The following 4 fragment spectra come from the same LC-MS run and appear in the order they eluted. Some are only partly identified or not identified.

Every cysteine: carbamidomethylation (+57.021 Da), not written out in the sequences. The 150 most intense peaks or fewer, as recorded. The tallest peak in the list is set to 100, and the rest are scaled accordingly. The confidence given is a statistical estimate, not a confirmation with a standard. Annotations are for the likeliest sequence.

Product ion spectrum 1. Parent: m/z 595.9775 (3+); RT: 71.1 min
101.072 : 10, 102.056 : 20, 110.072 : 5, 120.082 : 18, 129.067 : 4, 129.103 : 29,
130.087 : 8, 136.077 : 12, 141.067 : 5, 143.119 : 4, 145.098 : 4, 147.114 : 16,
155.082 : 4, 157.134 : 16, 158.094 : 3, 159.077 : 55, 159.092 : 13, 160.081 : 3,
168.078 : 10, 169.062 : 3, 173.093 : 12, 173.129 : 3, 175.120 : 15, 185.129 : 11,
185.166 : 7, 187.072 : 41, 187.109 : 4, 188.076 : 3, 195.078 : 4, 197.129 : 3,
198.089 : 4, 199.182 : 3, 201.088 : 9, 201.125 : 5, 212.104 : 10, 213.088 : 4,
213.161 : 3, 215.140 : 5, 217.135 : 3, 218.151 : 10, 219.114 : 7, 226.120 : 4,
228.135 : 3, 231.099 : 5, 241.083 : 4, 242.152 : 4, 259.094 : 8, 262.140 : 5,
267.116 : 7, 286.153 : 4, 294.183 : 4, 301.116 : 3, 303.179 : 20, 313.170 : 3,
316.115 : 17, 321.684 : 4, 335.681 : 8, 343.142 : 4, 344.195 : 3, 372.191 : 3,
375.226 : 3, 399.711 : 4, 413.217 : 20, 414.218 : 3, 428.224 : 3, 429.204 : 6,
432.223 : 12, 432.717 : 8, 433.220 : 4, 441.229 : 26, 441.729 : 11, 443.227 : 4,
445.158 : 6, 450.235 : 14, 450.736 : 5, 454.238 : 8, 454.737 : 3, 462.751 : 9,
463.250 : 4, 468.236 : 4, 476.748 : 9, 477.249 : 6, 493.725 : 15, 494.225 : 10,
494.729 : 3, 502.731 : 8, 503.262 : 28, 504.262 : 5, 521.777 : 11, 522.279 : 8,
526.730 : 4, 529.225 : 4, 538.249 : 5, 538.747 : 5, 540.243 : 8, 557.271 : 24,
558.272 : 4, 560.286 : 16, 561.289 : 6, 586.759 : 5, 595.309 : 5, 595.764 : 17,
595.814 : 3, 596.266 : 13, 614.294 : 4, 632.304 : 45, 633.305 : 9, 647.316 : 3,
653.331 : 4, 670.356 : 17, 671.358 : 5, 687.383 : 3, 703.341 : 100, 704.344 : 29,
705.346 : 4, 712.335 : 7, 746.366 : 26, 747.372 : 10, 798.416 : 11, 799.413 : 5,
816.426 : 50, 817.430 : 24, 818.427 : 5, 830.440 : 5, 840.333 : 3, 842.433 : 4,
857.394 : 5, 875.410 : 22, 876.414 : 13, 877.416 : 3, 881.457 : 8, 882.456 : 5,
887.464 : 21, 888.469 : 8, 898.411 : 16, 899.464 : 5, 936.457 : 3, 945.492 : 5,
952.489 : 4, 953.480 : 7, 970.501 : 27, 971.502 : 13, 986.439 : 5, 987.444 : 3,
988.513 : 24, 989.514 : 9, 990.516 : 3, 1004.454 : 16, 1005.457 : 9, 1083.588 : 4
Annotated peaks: 101.072 -> immonium Q, 102.056 -> immonium E, 120.082 -> b2-H2O²⁺, 145.098 -> int(TA-CO), 155.082 -> int(TA-H2O), 157.134 -> int(AI-CO), 158.094 -> y1-NH3, 159.077 -> int(N[+0.9840]A-CO), 160.081 -> int(N[+0.9840]A-CO)+i, 173.093 -> int(TA), 175.120 -> y1, 185.129 -> int(AI), 187.072 -> int(N[+0.9840]A), 188.076 -> int(N[+0.9840]A)+i, 201.088 -> int(AE), 228.135 -> int(NL), 242.152 -> int(LQ), 286.153 -> y2-NH3, 301.116 -> int(N[+0.9840]AN), 303.179 -> y2, 335.681 -> b6²⁺, 344.195 -> a3, 372.191 -> b3, 399.711 -> b7²⁺, 432.223 -> y3, 441.229 -> b8-H2O²⁺, 441.729 -> b8-H2O²⁺+i, 443.227 -> b4, 450.235 -> b8²⁺, 450.736 -> b8²⁺+i, 476.748 -> b9-H2O²⁺, 477.249 -> b9-H2O²⁺+i, 503.262 -> y4, 504.262 -> y4+i, 540.243 -> b5-NH3, 557.271 -> b5, 558.272 -> b5+i, 614.294 -> y5-H2O, 632.304 -> y5, 633.305 -> y5+i, 653.331 -> b6-NH3, 670.356 -> b6, 671.358 -> b6+i, 703.341 -> y6, 704.344 -> y6+i, 705.346 -> y6+2i, 798.416 -> b7, 799.413 -> b7+i, 816.426 -> y7, 817.430 -> y7+i, 818.427 -> y7+2i, 881.457 -> b8-H2O, 882.456 -> b8-H2O+i, 887.464 -> y8, 888.469 -> y8+i, 899.464 -> b8, 952.489 -> b9-H2O, 953.480 -> b9-NH3, 970.501 -> b9, 971.502 -> b9+i, 988.513 -> y9, 989.514 -> y9+i, 990.516 -> y9+2i, 1083.588 -> b10
Rank 1: KQN[+0.9840]ANLQTAIAEAEQR
Confidence: toss-up, 50%
Other contenders: KQ[+0.9840]NANLQTAIAEAEQR - toss-up, 45%
Too few site-determining ions to place the modification firmly.
Organism: Homo sapiens

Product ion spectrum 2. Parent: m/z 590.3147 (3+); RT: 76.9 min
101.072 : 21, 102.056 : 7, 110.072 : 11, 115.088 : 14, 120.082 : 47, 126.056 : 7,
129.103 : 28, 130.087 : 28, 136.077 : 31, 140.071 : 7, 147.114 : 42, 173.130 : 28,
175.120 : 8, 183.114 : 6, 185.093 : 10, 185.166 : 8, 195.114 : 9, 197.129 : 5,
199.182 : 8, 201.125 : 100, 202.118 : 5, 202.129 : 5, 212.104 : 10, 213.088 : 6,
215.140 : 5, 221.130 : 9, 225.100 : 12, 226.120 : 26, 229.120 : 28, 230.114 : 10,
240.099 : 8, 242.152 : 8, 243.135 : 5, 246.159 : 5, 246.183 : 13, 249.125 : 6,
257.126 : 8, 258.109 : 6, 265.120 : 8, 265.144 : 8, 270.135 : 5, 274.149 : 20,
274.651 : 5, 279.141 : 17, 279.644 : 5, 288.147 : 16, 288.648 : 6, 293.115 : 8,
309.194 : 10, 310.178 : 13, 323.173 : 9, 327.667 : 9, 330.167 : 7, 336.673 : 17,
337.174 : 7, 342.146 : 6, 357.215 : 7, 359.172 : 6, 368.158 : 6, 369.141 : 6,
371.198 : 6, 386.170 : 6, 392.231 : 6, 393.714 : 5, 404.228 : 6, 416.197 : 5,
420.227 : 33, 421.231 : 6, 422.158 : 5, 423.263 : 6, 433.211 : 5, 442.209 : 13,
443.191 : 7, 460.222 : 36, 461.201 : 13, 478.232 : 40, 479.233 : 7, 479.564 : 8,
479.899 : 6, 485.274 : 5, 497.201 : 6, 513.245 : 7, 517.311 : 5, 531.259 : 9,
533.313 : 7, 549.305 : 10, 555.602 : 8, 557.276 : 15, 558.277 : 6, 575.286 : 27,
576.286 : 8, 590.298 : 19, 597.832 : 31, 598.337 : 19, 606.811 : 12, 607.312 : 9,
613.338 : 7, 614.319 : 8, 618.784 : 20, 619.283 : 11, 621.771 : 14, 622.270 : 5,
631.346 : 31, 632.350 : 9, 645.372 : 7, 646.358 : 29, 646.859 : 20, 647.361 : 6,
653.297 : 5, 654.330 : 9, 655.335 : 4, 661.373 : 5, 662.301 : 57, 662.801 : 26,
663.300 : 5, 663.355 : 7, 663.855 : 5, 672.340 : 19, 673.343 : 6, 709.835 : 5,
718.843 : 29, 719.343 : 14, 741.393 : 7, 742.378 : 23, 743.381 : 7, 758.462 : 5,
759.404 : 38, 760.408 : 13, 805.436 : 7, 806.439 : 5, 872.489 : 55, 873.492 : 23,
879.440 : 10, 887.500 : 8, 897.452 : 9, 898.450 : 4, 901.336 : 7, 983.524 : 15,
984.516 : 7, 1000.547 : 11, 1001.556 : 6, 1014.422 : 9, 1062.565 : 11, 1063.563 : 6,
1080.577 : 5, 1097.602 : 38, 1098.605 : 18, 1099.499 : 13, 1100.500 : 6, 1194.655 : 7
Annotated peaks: 101.072 -> a1, 120.082 -> immonium F, 129.103 -> y1-H2O, 130.087 -> y1-NH3, 147.114 -> y1, 195.114 -> int(PP), 201.125 -> int(Q[+0.9840]V-CO), 202.118 -> a2, 202.129 -> int(Q[+0.9840]V-CO)+i, 212.104 -> b2-H2O, 213.088 -> b2-NH3, 221.130 -> int(TF-CO), 226.120 -> int(PQ), 229.120 -> int(Q[+0.9840]V), 230.114 -> b2, 242.152 -> int(QL), 246.183 -> y2, 249.125 -> int(TF), 257.126 -> int(QQ), 258.109 -> int(QQ[+0.9840]), 323.173 -> int(PPQ), 357.215 -> y3-H2O, 359.172 -> b3-H2O, 386.170 -> int(QQQ[+0.9840]), 420.227 -> int(PPPQ), 421.231 -> int(PPPQ)+i, 460.222 -> b4-H2O, 478.232 -> b4, 479.233 -> b4+i, 485.274 -> y4-H2O, 533.313 -> int(PPPQL), 549.305 -> y9²⁺, 557.276 -> b5-H2O, 558.277 -> b5-H2O+i, 575.286 -> b5, 576.286 -> b5+i, 597.832 -> y10²⁺, 598.337 -> y10²⁺+i, 614.319 -> y5-NH3, 631.346 -> y5, 632.350 -> y5+i, 646.358 -> y11²⁺, 646.859 -> y11²⁺+i, 647.361 -> y11²⁺+2i, 654.330 -> b6-H2O, 655.335 -> b6-H2O+i, 661.373 -> int(PPPQLQ), 672.340 -> b6, 673.343 -> b6+i, 742.378 -> y6-NH3, 743.381 -> y6-NH3+i, 759.404 -> y6, 760.408 -> y6+i, 872.489 -> y7, 873.492 -> y7+i, 879.440 -> b8-H2O, 897.452 -> b8, 898.450 -> b8+i, 983.524 -> y8-NH3, 1000.547 -> y8, 1001.556 -> y8+i, 1080.577 -> y9-NH3, 1097.602 -> y9, 1098.605 -> y9+i, 1194.655 -> y10
Rank 1: QTFTPPPQLQQQQ[+0.9840]VK
Confidence: toss-up, 40%
Other contenders: QTFTPPPQLQQQ[+0.9840]QVK - toss-up, 40%; QTFTPPPQLQQ[+0.9840]QQVK - long shot, 20%
Too few site-determining ions to place the modification firmly.
Organism: Homo sapiens

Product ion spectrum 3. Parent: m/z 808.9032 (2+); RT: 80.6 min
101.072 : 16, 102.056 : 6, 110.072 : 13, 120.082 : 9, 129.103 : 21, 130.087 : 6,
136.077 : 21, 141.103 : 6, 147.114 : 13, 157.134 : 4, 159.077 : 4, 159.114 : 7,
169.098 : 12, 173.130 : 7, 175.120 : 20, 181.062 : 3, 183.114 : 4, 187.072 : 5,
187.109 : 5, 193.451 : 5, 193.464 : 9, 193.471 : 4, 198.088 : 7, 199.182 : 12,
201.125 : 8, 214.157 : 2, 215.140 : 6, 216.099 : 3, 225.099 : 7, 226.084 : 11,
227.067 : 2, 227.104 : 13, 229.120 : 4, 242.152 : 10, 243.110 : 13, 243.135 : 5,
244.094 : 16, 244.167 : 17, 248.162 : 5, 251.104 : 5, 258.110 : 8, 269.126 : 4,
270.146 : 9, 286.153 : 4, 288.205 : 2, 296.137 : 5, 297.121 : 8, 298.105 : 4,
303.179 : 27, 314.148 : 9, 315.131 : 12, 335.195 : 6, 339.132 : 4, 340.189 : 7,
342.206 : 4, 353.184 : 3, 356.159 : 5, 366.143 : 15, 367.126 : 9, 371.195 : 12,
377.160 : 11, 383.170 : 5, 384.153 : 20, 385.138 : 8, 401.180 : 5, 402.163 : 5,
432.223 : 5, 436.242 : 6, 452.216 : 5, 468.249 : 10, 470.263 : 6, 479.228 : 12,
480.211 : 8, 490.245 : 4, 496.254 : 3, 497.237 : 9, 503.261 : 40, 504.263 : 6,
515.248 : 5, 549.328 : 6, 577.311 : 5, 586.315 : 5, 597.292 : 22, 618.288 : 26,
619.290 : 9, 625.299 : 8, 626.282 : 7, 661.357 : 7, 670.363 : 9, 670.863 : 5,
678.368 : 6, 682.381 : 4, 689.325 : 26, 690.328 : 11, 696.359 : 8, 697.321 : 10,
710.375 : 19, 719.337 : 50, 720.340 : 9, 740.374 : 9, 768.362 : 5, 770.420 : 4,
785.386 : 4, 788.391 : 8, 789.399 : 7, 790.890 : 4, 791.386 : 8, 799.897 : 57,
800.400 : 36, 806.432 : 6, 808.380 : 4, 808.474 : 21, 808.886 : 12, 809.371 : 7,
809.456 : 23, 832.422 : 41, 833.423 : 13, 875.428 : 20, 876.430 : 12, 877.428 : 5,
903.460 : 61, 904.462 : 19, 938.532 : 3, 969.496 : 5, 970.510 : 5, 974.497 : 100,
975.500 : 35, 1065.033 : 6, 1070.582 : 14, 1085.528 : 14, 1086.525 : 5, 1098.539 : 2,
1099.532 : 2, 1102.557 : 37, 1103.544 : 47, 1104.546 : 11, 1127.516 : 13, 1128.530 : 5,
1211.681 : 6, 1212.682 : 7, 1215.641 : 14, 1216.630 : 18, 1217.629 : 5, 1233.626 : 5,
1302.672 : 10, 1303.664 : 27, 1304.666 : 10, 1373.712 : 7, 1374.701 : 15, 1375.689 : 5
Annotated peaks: 101.072 -> a1, 102.056 -> immonium E, 159.077 -> int(AS), 173.130 -> int(SL-CO), 175.120 -> y1, 183.114 -> int(SL-H2O), 187.072 -> int(DA), 201.125 -> int(SL), 215.140 -> int(IT), 225.099 -> b2-H2O, 226.084 -> b2-NH3, 243.110 -> b2, 243.135 -> int(LQ[+0.9840]), 258.110 -> int(EQ), 286.153 -> a3, 296.137 -> b3-H2O, 297.121 -> b3-NH3, 303.179 -> y2, 314.148 -> b3, 383.170 -> b4-H2O, 384.153 -> b4-NH3, 401.180 -> b4, 432.223 -> y3, 496.254 -> b5-H2O, 497.237 -> b5-NH3, 503.261 -> y4, 504.263 -> y4+i, 618.288 -> y5, 619.290 -> y5+i, 625.299 -> b6-H2O, 626.282 -> b6-NH3, 697.321 -> b7-NH3, 719.337 -> y6, 720.340 -> y6+i, 768.362 -> b8-NH3, 785.386 -> b8, 799.897 -> parent-H2O²⁺, 800.400 -> parent-H2O²⁺+i, 832.422 -> y7, 833.423 -> y7+i, 903.460 -> y8, 904.462 -> y8+i, 974.497 -> y9, 975.500 -> y9+i, 1085.528 -> y10-H2O, 1086.525 -> y10-H2O+i, 1103.544 -> y10, 1104.546 -> y10+i, 1216.630 -> y11, 1217.629 -> y11+i, 1303.664 -> y12, 1304.666 -> y12+i, 1374.701 -> y13
Rank 1: QNASLQ[+0.9840]AAITDAEQR
Confidence: likely, 80%
Other contenders: Q[+0.9840]NASLQAAITDAEQR - long shot, 10%; QN[+0.9840]ASLQAAITDAEQR - long shot, 10%
Too few site-determining ions to place the modification firmly.
Organism: Homo sapiens

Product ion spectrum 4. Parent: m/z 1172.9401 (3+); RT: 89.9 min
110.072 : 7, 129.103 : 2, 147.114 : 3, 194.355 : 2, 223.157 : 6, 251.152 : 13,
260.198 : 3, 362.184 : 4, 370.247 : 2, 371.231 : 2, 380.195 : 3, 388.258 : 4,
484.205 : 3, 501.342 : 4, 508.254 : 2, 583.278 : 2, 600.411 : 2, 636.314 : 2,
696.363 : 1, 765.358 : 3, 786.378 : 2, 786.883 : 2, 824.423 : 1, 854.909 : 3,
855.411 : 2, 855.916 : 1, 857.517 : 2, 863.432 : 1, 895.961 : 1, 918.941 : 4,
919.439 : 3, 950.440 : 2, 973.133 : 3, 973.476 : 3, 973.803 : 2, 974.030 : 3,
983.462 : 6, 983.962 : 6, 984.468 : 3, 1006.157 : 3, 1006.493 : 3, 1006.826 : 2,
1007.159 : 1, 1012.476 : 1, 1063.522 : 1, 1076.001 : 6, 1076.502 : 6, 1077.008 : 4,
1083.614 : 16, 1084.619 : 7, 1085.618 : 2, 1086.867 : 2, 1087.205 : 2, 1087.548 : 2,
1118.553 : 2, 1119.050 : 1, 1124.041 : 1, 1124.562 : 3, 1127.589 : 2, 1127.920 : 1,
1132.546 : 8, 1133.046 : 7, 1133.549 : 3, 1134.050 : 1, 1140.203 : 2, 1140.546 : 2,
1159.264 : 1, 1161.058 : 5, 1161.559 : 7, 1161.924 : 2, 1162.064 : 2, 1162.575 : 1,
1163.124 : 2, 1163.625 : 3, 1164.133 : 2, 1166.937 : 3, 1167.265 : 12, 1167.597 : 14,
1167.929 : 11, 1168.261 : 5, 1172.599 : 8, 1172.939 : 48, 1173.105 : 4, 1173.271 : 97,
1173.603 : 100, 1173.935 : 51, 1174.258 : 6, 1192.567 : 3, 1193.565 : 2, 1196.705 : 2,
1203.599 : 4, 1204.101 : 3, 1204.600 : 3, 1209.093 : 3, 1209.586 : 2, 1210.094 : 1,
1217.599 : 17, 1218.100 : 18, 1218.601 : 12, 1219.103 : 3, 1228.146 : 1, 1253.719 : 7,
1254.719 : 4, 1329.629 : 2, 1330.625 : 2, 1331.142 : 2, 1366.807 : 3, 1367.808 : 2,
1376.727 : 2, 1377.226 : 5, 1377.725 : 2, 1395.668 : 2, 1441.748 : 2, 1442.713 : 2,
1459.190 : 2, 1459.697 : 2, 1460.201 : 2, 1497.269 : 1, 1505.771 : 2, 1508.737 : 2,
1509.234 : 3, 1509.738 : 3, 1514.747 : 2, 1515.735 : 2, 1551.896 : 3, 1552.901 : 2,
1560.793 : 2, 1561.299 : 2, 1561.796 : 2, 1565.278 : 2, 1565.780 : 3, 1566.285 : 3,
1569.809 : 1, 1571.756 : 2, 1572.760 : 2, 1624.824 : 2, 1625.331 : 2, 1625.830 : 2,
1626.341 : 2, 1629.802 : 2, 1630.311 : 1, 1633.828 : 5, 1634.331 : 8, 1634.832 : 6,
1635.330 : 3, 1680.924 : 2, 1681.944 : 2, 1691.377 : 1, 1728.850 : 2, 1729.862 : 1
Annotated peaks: 110.072 -> immonium H, 129.103 -> y1-H2O, 147.114 -> y1, 223.157 -> a2, 251.152 -> b2, 260.198 -> y2, 362.184 -> b3-H2O, 370.247 -> y3-H2O, 371.231 -> y3-NH3, 380.195 -> b3, 388.258 -> y3, 484.205 -> int(PEQ[+0.9840]Q), 501.342 -> y4, 508.254 -> b4, 583.278 -> int(PEQ[+0.9840]QV), 600.411 -> y5, 636.314 -> b5, 696.363 -> int(PEQ[+0.9840]QVL), 765.358 -> b6, 786.378 -> b13²⁺, 786.883 -> b13²⁺+i, 854.909 -> b14²⁺, 855.411 -> b14²⁺+i, 855.916 -> b14²⁺+2i, 857.517 -> y7, 918.941 -> b15²⁺, 919.439 -> b15²⁺+i, 950.440 -> b8, 983.462 -> b16²⁺, 983.962 -> b16²⁺+i, 984.468 -> b16²⁺+2i, 1063.522 -> b9, 1076.001 -> b18²⁺, 1076.502 -> b18²⁺+i, 1077.008 -> b18²⁺+2i, 1083.614 -> y9, 1084.619 -> y9+i, 1085.618 -> y9+2i, 1124.041 -> b19-NH3²⁺, 1132.546 -> b19²⁺, 1133.046 -> b19²⁺+i, 1133.549 -> b19²⁺+2i, 1134.050 -> b19²⁺+3i, 1161.058 -> b20²⁺, 1161.559 -> b20²⁺+i, 1162.064 -> b20²⁺+2i, 1162.575 -> b20²⁺+3i, 1163.124 -> y20²⁺, 1163.625 -> y20²⁺+i, 1164.133 -> y20²⁺+2i, 1166.937 -> parent-H2O³⁺, 1167.265 -> parent-NH3³⁺, 1167.597 -> parent-NH3³⁺+i, 1167.929 -> parent-NH3³⁺+2i, 1168.261 -> parent-NH3³⁺+3i, 1172.939 -> parent³⁺, 1173.271 -> parent³⁺+i, 1173.603 -> parent³⁺+2i, 1173.935 -> parent³⁺+3i, 1192.567 -> b10, 1193.565 -> b10+i, 1196.705 -> y10, 1209.093 -> b21-NH3²⁺, 1209.586 -> b21-NH3²⁺+i, 1210.094 -> b21-NH3²⁺+2i, 1217.599 -> b21²⁺, 1218.100 -> b21²⁺+i, 1218.601 -> b21²⁺+2i, 1219.103 -> b21²⁺+3i, 1253.719 -> y11, 1254.719 -> y11+i, 1329.629 -> b11, 1330.625 -> b11+i, 1366.807 -> y12, 1367.808 -> y12+i, 1376.727 -> y24²⁺, 1377.226 -> y24²⁺+i, 1377.725 -> y24²⁺+2i, 1442.713 -> b12, 1459.190 -> b25²⁺, 1459.697 -> b25²⁺+i, 1460.201 -> b25²⁺+2i, 1508.737 -> b26²⁺, 1509.234 -> b26²⁺+i, 1509.738 -> b26²⁺+2i, 1551.896 -> y14, 1552.901 -> y14+i, 1560.793 -> y27-NH3²⁺, 1561.299 -> y27-NH3²⁺+i, 1561.796 -> y27-NH3²⁺+2i, 1565.278 -> b27²⁺, 1565.780 -> b27²⁺+i, 1566.285 -> b27²⁺+2i, 1571.756 -> b13, 1572.760 -> b13+i, 1624.824 -> y28-H2O²⁺, 1625.331 -> y28-H2O²⁺+i, 1625.830 -> y28-H2O²⁺+2i, 1626.341 -> y28-H2O²⁺+3i, 1633.828 -> y28²⁺, 1634.331 -> y28²⁺+i, 1634.832 -> y28²⁺+2i, 1635.330 -> y28²⁺+3i, 1680.924 -> y15
Rank 1: HLEQQEGQLEHLEHQEGQLGLPEQ[+0.9840]QVLQLK
Confidence: near certain, 98%
Calculated mass: 3515.7645 Da
Precursor mass error: +9.7 ppm
Organism: Homo sapiens

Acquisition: Sample: Homo sapiens. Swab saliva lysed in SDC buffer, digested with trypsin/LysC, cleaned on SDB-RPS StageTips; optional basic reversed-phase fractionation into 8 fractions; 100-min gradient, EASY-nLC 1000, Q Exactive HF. Conditions of this sample: material: saliva; clinical group: healthy. Protein digestion was performed with trypsin. Peptide fragmentation: HCD.